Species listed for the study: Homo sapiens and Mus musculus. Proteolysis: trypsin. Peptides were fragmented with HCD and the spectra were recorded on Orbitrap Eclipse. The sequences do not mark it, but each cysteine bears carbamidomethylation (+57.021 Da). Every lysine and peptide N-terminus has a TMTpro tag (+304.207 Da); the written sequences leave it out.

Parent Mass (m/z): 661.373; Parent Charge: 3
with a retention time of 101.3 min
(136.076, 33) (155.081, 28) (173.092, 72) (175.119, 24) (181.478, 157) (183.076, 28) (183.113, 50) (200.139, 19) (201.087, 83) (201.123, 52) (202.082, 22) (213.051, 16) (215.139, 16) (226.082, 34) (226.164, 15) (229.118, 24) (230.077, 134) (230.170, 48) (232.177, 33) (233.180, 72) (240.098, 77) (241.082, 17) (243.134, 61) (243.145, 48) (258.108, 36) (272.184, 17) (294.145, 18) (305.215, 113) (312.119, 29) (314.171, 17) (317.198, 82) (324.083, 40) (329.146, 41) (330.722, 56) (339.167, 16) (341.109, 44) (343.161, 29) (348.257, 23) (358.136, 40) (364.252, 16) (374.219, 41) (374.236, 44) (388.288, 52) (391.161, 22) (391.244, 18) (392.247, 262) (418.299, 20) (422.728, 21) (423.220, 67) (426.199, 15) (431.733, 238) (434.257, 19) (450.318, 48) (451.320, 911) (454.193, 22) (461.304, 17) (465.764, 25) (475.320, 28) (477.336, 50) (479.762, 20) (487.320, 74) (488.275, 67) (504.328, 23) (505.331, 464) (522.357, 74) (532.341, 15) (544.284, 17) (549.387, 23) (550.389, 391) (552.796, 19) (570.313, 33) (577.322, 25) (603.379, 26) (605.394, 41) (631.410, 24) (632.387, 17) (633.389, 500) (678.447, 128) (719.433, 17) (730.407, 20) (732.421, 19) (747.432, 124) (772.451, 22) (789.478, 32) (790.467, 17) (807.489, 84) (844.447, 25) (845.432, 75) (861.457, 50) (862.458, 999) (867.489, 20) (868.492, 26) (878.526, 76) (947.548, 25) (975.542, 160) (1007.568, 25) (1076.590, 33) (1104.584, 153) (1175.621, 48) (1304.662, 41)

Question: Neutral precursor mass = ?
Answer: 1981.097 Da, calculated as (m/z − 1.00728) × 3.

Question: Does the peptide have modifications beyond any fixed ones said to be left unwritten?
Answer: No modifications to list.

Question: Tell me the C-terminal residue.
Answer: K = lysine.

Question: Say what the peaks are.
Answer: 451.32 -> y1+; 226.16 -> y1++; 550.39 -> y2+; 678.45 -> y3+; 807.49 -> y4+; 878.53 -> y5+; 1007.57 -> y6+; 392.25 -> b1+; 505.33 -> b2+; 633.39 -> b3+; 747.43 -> b4+; 862.46 -> b5+; 975.54 -> b6+; 1104.58 -> b7+; 1175.62 -> b8+; 1304.66 -> b9+; 789.48 -> y4-H2O+; 790.47 -> y4-NH3+; 487.32 -> b2-H2O+; 730.41 -> b4-NH3+; 844.45 -> b5-H2O+; 845.43 -> b5-NH3+; 364.25 -> a1+; 477.34 -> a2+; 605.39 -> a3+; 719.43 -> a4+; 947.55 -> a6+; 1076.59 -> a7+; 173.09 -> int EA-CO; 183.08 -> int EA-H2O; 201.09 -> int EA; 201.12 -> int DL-CO; 202.08 -> int ND-CO; 215.14 -> int LE-CO; 229.12 -> int DL; 230.08 -> int ND; 240.10 -> int EQ-H2O; 243.13 -> int LE; 258.11 -> int EQ; 314.17 -> int LEA; 329.15 -> int AEQ; 343.16 -> int NDL; 358.14 -> int QND; 305.22 -> cleaved tag

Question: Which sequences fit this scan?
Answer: SLQNDLEAEQVK
Confidence: 99%

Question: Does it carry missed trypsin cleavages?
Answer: No site was missed.